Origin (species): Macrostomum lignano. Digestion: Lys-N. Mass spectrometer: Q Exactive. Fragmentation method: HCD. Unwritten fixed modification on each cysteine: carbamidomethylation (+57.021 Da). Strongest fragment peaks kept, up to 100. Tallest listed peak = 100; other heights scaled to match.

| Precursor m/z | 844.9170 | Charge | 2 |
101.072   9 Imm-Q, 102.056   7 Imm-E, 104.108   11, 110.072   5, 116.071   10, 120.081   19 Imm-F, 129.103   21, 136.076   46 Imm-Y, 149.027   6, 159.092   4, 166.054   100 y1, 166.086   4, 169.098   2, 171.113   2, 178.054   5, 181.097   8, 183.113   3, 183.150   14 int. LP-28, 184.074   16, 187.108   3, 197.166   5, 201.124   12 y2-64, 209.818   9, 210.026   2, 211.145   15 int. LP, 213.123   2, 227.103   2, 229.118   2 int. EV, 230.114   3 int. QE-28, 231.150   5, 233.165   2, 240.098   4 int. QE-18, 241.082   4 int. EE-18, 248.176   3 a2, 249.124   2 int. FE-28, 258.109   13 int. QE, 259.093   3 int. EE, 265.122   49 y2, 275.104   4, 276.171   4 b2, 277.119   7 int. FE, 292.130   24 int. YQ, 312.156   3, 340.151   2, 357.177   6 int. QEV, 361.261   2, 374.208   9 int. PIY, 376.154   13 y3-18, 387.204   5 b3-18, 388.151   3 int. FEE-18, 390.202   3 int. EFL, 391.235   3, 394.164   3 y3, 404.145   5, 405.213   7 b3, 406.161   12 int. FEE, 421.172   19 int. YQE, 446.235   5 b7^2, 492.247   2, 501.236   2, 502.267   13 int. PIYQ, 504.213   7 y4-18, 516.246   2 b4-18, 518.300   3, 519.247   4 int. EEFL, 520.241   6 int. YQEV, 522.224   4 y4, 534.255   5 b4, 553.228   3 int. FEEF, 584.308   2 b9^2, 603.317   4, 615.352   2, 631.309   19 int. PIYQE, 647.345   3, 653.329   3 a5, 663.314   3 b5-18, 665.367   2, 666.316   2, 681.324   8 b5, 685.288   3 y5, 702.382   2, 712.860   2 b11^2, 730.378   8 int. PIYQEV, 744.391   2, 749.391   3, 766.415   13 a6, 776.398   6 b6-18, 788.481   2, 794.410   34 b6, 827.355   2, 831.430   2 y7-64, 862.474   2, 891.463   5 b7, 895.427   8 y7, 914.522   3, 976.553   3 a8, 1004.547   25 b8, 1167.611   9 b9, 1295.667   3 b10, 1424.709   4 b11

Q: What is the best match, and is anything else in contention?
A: KFEEFLPIYQEVM[Oxidation], probability 99%